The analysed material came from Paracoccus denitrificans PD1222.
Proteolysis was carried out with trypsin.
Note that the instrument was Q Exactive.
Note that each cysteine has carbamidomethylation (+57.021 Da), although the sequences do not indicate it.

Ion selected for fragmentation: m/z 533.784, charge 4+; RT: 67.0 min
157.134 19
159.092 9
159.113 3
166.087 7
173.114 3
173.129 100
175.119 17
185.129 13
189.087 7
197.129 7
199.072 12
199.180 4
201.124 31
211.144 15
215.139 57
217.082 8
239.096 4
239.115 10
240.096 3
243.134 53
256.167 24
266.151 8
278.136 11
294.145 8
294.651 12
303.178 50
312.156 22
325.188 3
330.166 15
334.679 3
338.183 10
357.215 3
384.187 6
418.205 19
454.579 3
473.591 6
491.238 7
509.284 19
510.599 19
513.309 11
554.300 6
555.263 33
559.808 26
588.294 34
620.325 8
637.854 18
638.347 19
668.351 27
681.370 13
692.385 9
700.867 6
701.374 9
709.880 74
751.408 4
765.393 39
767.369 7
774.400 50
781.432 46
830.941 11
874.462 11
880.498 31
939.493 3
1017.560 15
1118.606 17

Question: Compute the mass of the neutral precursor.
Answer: That works out to 2131.107 Da: (m/z − 1.00728) × 4.

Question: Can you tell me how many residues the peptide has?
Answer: The peptide has 21 residues.

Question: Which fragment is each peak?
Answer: int. SL-CO = 173.129, y14++ = 709.880, int. LE-CO = 215.139, int. LE = 243.134, y3 = 303.178, y15++ = 774.400, y7 = 781.432, y15-H2O++ = 765.393, y5 = 555.263, y8 = 880.498, int. SL = 201.124, y6 = 668.351, y10++ = 559.808, b3 = 256.167, int. LES-H2O = 312.156, int. AL-CO = 157.134, y9++ = 509.284, y4 = 418.205, y12++ = 637.854, y10 = 1118.606, y1 = 175.119, int. LES = 330.166, y9 = 1017.560, int. AL = 185.129, y13++ = 681.370, int. ES-H2O = 199.072, y17++ = 874.462, y5++ = 278.136, y16++ = 830.941, int. VTH = 338.183, int. TH = 239.115, y14-NH3++ = 701.374, int. ES = 217.082, int. ES-CO = 189.087, y14+++ = 473.591, y16+++ = 554.300, y14-H2O++ = 700.867, y6++ = 334.679, y13+++ = 454.579

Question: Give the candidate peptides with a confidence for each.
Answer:
#1 AALESLEGSGVTHVLIHDGAR (confidence 0.99)

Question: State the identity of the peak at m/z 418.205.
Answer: At m/z 418.205 the ion is y4, which denotes the last 4 residues (DGAR), charge 1+.